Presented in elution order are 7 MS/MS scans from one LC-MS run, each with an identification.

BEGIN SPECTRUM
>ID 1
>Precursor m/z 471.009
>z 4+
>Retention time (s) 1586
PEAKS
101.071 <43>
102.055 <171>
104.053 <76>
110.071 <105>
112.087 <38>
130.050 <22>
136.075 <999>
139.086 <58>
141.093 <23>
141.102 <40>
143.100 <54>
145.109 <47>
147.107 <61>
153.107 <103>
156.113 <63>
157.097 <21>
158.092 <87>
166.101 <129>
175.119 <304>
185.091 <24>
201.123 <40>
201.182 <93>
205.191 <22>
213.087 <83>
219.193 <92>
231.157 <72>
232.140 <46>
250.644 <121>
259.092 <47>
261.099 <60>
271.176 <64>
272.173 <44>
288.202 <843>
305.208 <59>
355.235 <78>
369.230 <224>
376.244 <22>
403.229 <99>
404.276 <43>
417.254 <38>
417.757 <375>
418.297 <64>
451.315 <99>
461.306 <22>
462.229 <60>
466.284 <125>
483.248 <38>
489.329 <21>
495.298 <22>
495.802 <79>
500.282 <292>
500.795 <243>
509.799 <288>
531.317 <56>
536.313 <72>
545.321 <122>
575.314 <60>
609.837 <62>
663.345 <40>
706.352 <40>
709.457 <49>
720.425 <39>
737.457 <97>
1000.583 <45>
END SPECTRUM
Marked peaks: 175.119 [y1 +R], 288.202 [y2 +L], 403.229 [y3 +D], 500.282 [y4 +P], 250.644 [y4²⁺], 663.345 [y5 +Y], 461.306 [b1 +[+304.2054]-R], 231.157 [b1²⁺], 737.457 [b3 +LY], 369.230 [b3²⁺], 417.757 [b4²⁺ +P], 466.284 [b5²⁺ +P], 509.799 [b6²⁺ +S], 545.321 [b7²⁺ +A], 609.837 [b8²⁺ +E], 158.092 [y1-NH3], 271.176 [y2-NH3], 483.248 [y4-NH3], 720.425 [b3-NH3], 1000.583 [b6-H2O], 500.795 [b6-H2O²⁺], 536.313 [b7-H2O²⁺], 709.457 [a3], 157.097 [int(PS-CO)], 185.091 [int(PS)], 213.087 [int(PD)], 102.055 [Imm-E], 112.087 [Imm-R-NH3], 136.075 [Imm-Y], 305.208 [whole tag]
Peptide call: [+304.2054]-RLYPPSAEYPDLR (prob. 0.99)
Theoretical neutral mass: 1880.0099 Da | Backbone bonds with an ion: 11 of 12 | Residues the ladder does not order: L2-Y3

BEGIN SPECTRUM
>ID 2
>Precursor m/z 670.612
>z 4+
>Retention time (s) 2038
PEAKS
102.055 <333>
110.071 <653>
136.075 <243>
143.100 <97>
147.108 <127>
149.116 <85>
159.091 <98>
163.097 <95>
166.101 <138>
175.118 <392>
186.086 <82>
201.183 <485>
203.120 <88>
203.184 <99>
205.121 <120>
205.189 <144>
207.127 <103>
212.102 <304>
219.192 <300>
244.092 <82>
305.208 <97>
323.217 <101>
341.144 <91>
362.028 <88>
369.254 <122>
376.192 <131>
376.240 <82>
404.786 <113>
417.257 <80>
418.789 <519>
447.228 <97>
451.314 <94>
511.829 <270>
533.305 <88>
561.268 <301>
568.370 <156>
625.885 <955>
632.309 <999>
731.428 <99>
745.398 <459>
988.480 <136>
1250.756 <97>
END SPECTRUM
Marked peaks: 175.118 [y1 +R], 376.192 [y3 +NS], 447.228 [y4 +A], 561.268 [y5 +N], 632.309 [y6 +A], 745.398 [y7 +I], 988.480 [y9 +NE], 369.254 [b1²⁺ +[+304.2054]-K[+304.2054]], 418.789 [b2²⁺ +V], 511.829 [b3²⁺ +W], 568.370 [b4²⁺ +L], 1250.756 [b5 +D], 625.885 [b5²⁺], 731.428 [b7²⁺ +PN], 186.086 [int(AN)], 212.102 [int(PN)], 244.092 [int(NE)], 341.144 [int(PNE)], 102.055 [Imm-E], 159.091 [Imm-W], 305.208 [whole tag]
Peptide call: [+304.2054]-K[+304.2054]VWLDPNETNEIANANSR (prob. 0.99)
Theoretical neutral mass: 2678.4238 Da | Backbone bonds with an ion: 13 of 17 | Residues the ladder does not order: P6-N7, E8-T9, N10-E11, N16-S17

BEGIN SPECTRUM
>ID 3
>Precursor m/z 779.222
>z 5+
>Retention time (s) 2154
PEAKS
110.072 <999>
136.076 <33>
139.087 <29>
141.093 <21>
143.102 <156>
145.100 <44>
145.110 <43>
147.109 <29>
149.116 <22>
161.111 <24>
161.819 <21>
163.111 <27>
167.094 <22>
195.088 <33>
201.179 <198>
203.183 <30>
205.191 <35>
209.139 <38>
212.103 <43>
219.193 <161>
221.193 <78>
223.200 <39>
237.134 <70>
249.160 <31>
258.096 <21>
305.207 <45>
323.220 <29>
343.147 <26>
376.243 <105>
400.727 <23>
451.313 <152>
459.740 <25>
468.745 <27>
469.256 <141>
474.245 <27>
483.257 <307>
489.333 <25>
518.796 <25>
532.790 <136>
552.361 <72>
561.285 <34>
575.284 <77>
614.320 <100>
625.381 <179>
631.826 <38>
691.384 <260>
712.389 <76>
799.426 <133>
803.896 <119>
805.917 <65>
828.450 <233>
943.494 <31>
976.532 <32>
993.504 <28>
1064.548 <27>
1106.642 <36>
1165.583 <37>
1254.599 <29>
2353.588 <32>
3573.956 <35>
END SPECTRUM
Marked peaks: 451.313 [y1 +K[+304.2054]], 552.361 [y2 +T], 712.389 [y3 +C[+57.0215]], 799.426 [y4 +S], 468.745 [y5²⁺ +H], 993.504 [y6 +G], 1064.548 [y7 +A], 1165.583 [y8 +T], 803.896 [y12²⁺], 943.494 [y20³⁺], 976.532 [y21³⁺ +V], 376.243 [b1 +[+304.2054]-A], 489.333 [b2 +L], 691.384 [b4 +SD], 828.450 [b5 +H], 483.257 [b6²⁺ +H], 532.790 [b7²⁺ +V], 614.320 [b8²⁺ +Y], 459.740 [y5-H2O²⁺], 474.245 [b6-H2O²⁺], 167.094 [int(GH-CO)], 195.088 [int(GH)], 209.139 [int(HV-CO)], 212.103 [int(PN)], 237.134 [int(HV)], 110.072 [Imm-H], 136.076 [Imm-Y]
Peptide call: [+304.2054]-ALSDHHVYLEGTLLK[+304.2054]PNMVTAGHSC[+57.0215]TK[+304.2054] (prob. 0.99)
Theoretical neutral mass: 3891.0903 Da | Backbone bonds with an ion: 16 of 26 | Residues the ladder does not order: S3-D4, L9-K15, P16-V19

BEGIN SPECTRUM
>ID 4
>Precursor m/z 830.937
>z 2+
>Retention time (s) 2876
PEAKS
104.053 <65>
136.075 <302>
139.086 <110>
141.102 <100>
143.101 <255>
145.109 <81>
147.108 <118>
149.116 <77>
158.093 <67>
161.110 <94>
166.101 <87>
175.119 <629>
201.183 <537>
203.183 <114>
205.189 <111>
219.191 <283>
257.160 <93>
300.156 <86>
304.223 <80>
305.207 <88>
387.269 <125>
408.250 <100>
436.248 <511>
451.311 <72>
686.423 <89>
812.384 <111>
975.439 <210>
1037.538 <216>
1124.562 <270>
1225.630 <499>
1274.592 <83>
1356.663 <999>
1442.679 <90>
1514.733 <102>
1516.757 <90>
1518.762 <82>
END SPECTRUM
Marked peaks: 175.119 [y1 +R], 387.269 [y3 +IV], 686.423 [y6 +LGE], 1037.538 [y9 +GMY], 1124.562 [y10 +S], 1225.630 [y11 +T], 436.248 [b1 +[+304.2054]-M], 812.384 [b5], 975.439 [b6 +Y], 1274.592 [b9 +LGE], 158.093 [y1-NH3], 257.160 [y2-NH3], 408.250 [a1], 104.053 [Imm-M], 136.075 [Imm-Y]
Peptide call: [+304.2054]-MTSGMYLGEIVR (prob. 0.99)
Theoretical neutral mass: 1659.8631 Da | Backbone bonds with an ion: 7 of 11 | Residues the ladder does not order: G4-M5, L7-E9, I10-V11

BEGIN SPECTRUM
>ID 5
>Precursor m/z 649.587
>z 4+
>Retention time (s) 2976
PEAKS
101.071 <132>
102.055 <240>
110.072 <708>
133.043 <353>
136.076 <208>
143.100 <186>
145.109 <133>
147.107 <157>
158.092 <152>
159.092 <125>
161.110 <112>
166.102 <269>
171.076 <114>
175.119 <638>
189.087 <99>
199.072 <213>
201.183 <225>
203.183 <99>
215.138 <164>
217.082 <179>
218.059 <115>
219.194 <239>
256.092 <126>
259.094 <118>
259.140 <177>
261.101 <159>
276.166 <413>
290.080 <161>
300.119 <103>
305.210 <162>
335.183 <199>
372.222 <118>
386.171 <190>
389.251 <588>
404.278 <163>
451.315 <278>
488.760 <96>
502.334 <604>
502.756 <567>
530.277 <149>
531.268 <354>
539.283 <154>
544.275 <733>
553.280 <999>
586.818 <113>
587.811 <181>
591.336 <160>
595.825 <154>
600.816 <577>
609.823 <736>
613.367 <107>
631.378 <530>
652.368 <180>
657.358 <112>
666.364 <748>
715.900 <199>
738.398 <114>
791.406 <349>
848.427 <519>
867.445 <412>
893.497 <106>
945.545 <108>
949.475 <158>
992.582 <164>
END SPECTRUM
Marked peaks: 175.119 [y1 +R], 276.166 [y2 +T], 389.251 [y3 +L], 502.334 [y4 +I], 631.378 [y5 +E], 791.406 [y6 +C[+57.0215]], 848.427 [y7 +G], 949.475 [y8 +T], 591.336 [b3 +[+304.2054]-SAQ], 738.398 [b4 +F], 867.445 [b5 +E], 502.756 [b6²⁺ +H], 553.280 [b7²⁺ +T], 609.823 [b8²⁺ +L], 666.364 [b9²⁺ +L], 715.900 [b10²⁺ +V], 158.092 [y1-NH3], 259.140 [y2-NH3], 372.222 [y3-NH3], 613.367 [y5-H2O], 544.275 [b7-H2O²⁺], 600.816 [b8-H2O²⁺], 657.358 [b9-H2O²⁺], 189.087 [int(TD-CO)], 199.072 [int(TD-H2O)], 215.138 [int(TL)], 217.082 [int(TD)], 218.059 [int(GC[+57.0215])], 290.080 [int(C[+57.0215]E)], 101.071 [Imm-Q], 102.055 [Imm-E], 110.072 [Imm-H], 133.043 [Imm-C(cam)], 305.210 [whole tag]
Peptide call: [+304.2054]-SAQFEHTLLVTDTGC[+57.0215]EILTR (prob. 0.99)
Theoretical neutral mass: 2594.3317 Da | Backbone bonds with an ion: 16 of 19 | Residues the ladder does not order: S1-Q3, T11-D12

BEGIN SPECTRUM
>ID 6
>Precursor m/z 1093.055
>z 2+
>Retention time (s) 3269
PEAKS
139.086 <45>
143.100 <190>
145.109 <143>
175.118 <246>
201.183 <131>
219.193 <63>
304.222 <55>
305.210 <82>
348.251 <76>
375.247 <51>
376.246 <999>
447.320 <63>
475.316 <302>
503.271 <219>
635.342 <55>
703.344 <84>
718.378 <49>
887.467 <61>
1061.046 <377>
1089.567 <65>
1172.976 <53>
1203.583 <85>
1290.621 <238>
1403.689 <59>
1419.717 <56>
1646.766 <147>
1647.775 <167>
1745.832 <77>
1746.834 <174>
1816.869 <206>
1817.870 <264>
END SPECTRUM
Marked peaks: 175.118 [y1 +R], 503.271 [y4 +AWA], 703.344 [y6 +AE], 887.467 [y8 +AI], 1089.567 [y10 +TT], 1203.583 [y11 +N], 1290.621 [y12 +S], 376.246 [b1 +[+304.2054]-A], 475.316 [b2 +V], 635.342 [b3 +C[+57.0215]], 718.378 [b4-CH4SO], 348.251 [a1], 447.320 [a2], 1061.046 [prec-CH4SO²⁺], 305.210 [whole tag]
Peptide call: [+304.2054]-AVC[+57.0215]M[+15.9949]LSNTTAIAEAWAR (prob. 0.99)
Theoretical neutral mass: 2184.0974 Da | Backbone bonds with an ion: 10 of 16 | Residues the ladder does not order: M4-L5, A10-I11, A12-E13, A14-A16

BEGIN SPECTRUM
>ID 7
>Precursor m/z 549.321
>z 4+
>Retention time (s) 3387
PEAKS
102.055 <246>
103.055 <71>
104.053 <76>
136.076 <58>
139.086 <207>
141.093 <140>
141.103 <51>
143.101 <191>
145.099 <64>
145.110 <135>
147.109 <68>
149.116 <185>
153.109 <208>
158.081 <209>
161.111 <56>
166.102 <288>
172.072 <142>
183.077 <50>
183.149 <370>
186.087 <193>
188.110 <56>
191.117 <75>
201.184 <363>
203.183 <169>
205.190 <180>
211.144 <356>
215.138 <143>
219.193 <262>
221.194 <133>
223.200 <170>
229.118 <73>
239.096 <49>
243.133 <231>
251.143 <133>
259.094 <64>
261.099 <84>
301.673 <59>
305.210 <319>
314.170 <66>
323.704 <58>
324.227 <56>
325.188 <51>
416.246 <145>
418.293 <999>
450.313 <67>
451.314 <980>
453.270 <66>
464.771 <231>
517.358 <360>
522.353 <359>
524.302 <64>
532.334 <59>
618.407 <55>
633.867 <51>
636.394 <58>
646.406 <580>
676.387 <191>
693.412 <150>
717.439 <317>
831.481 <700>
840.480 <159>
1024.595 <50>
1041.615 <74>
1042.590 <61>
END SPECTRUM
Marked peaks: 451.314 [y1 +K[+304.2054]], 522.353 [y2 +A], 636.394 [y3 +N], 693.412 [y4 +G], 840.480 [y5 +F], 633.867 [y9²⁺], 418.293 [b1 +[+304.2054]-I], 517.358 [b2 +V], 646.406 [b3 +E], 717.439 [b4 +A], 831.481 [b5 +N], 1041.615 [b7 +PL], 676.387 [y4-NH3], 1024.595 [b7-NH3], 618.407 [a3], 172.072 [int(GN)], 183.149 [int(PL-CO)], 186.087 [int(AN)], 211.144 [int(PL)], 215.138 [int(LE-CO)], 229.118 [int(VE)], 243.133 [int(LE)], 314.170 [int(LEA)], 324.227 [int(PLL)], 453.270 [int(PLLE)], 524.302 [int(PLLEA)], 102.055 [Imm-E], 305.210 [whole tag]
Peptide call: [+304.2054]-IVEANPLLEAFGNAK[+304.2054] (prob. 0.99)
Theoretical neutral mass: 2193.2619 Da | Backbone bonds with an ion: 12 of 14 | Residues the ladder does not order: L8-A10

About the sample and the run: The proteins had been digested by trypsin. Spectra from Q Exactive.